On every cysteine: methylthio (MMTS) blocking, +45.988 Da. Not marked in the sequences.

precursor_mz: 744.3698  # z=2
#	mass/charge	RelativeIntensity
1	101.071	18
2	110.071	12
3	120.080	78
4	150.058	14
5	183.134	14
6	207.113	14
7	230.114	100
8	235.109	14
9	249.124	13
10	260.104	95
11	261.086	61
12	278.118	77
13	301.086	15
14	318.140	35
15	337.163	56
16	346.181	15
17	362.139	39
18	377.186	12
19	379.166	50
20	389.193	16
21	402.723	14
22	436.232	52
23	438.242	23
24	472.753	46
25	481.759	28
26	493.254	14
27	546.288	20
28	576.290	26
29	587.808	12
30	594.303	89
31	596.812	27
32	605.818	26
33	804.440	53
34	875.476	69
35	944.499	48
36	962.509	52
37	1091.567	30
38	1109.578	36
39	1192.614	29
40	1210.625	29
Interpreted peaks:
m/z 101.07: immonium Q
m/z 110.07: immonium H
m/z 120.08: immonium F
m/z 150.06: y1
m/z 207.11: internal SF-28
m/z 230.11: internal TQ
m/z 235.11: internal SF
m/z 249.12: internal FT
m/z 278.12: y2
m/z 337.16: b3
m/z 346.18: b7^2
m/z 362.14: y3-17
m/z 377.19: internal FTQ
m/z 379.17: y3
m/z 402.72: b8^2
m/z 436.23: b4
m/z 438.24: b9^2
m/z 472.75: b10-18^2
m/z 481.76: b10^2
m/z 493.25: b5
m/z 546.29: b11-18^2
m/z 576.29: b6-18
m/z 594.30: b6
m/z 596.81: b12-18^2
m/z 605.82: b12^2
m/z 804.44: b8
m/z 875.48: b9
m/z 944.50: b10-18
m/z 962.51: b10
m/z 1091.57: b11-18
m/z 1109.58: b11
m/z 1192.61: b12-18
m/z 1210.63: b12
Sequence: AQHVGTPIASFTQM
Confidence: 99%
PTMs: none
Error: +0.8 ppm
Matched intensity: 83%
Bonds covered: 11 of 13
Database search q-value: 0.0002
Measured neutral mass: 1486.725 Da
Order not shown by the fragments: A1-H3

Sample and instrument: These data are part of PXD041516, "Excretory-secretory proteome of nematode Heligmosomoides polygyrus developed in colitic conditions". Derived from Heligmosomoides polygyrus bakeri. Recorded for this sample: material: excretory-secretory products; time: L4 stage (6 days post infection). Digestion protease: trypsin. Measured on LTQ Orbitrap Elite.